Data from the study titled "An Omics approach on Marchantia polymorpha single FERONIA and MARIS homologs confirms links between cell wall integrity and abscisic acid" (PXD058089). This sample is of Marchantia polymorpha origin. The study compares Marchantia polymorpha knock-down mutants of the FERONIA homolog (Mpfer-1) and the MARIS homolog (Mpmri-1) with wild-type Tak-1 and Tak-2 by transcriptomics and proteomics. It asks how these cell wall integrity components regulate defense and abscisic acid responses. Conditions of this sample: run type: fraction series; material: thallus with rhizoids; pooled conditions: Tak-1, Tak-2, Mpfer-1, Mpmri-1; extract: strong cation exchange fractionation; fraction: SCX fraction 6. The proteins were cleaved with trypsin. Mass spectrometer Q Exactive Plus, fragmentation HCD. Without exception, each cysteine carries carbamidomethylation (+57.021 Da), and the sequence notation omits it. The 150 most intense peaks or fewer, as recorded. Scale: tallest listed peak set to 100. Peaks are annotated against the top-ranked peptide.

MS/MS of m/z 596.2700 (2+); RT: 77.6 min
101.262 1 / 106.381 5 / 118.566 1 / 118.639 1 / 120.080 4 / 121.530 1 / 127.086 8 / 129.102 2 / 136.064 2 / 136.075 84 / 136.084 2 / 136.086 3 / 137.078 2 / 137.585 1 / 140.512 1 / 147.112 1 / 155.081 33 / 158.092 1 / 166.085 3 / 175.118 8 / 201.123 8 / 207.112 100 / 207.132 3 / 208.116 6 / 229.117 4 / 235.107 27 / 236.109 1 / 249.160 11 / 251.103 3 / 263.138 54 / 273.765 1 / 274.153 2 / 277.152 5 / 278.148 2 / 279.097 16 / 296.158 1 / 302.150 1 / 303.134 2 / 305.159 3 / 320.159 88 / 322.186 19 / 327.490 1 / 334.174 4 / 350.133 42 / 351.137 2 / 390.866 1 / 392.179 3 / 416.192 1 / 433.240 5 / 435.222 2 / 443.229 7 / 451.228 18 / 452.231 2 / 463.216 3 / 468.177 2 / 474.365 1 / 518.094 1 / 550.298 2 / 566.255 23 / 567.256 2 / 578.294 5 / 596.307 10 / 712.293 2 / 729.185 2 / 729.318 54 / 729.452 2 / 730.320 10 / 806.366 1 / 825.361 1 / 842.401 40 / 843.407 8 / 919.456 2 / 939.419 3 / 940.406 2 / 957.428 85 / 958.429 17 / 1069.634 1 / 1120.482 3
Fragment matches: 120.080 [Imm-F] | 136.075 [Imm-Y] | 137.078 [Imm-Y 13C] | 158.092 [y1-NH3] | 175.118 [y1] | 201.123 [int. DL-CO] | 207.112 [a2] | 208.116 [a2 13C] | 229.117 [int. DL] | 235.107 [b2] | 236.109 [b2 13C] | 249.160 [int. LY-CO] | 251.103 [int. YD-CO] | 277.152 [int. LY] | 279.097 [int. YD] | 305.159 [y2-NH3] | 322.186 [y2] | 350.133 [b3] | 351.137 [b3 13C] | 392.179 [int. YDL] | 435.222 [a4] | 451.228 [y3] | 452.231 [y3 13C] | 463.216 [b4] | 566.255 [y4] | 567.256 [y4 13C] | 712.293 [y5-NH3] | 729.318 [y5] | 730.320 [y5 13C] | 842.401 [y6] | 843.407 [y6 13C] | 939.419 [y7-H2O] | 940.406 [y7-NH3] | 957.428 [y7] | 958.429 [y7 13C] | 1120.482 [y8]
Ranking:
- AYDLYDEFR [very high]
Mods: none
Mass error: +0.9 ppm
Cleavages seen: 8 of 8
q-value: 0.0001
Protein: 4-alpha-glucanotransferase (Mp_3g00810, A0AAF6AW12)